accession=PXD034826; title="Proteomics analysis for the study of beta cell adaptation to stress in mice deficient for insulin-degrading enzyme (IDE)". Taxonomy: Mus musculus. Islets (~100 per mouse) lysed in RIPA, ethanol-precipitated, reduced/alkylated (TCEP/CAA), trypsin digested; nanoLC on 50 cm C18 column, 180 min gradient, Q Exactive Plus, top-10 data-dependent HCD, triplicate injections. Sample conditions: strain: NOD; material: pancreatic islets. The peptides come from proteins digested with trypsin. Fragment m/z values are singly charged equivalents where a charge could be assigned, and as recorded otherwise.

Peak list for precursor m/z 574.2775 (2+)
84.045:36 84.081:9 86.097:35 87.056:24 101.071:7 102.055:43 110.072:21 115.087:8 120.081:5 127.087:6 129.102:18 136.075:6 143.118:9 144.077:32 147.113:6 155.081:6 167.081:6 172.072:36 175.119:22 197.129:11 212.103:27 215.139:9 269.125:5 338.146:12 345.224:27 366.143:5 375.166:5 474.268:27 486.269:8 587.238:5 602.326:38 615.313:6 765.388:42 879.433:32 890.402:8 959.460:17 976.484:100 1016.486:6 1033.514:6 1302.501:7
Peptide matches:
1. [+57.0215]-GGPNYQEGLR - good, 85%
Elemental formula: C48H74N16O17; Precursor error: -1.2 ppm; Backbone bonds with an ion: 8 of 9; Species: Mus musculus; Precursor neutral mass: 1146.540 Da; Stretches of unproven order: G8-L9
Fragment assignments: 976.484 [y8]; 102.055 [E immonium]; 765.388 [y6]; 602.326 [y5]; 84.045 [E-H2O immonium]; 172.072 [b2]; 86.097 [L/I immonium]; 144.077 [a2]; 879.433 [y7]; 212.103 [internal-PN]; 474.268 [y4]; 345.224 [y3]; 87.056 [a1]; 175.119 [y1]; 959.460 [y8-NH3]; 101.071 [Q immonium]; 1016.486 [y9-NH3]; 1033.514 [y9]; 127.087 [internal-GP-CO]; 136.075 [Y immonium]; 155.081 [internal-GP]; 366.143 [b4-NH3]; 375.166 [internal-PNY]; 269.125 [b3]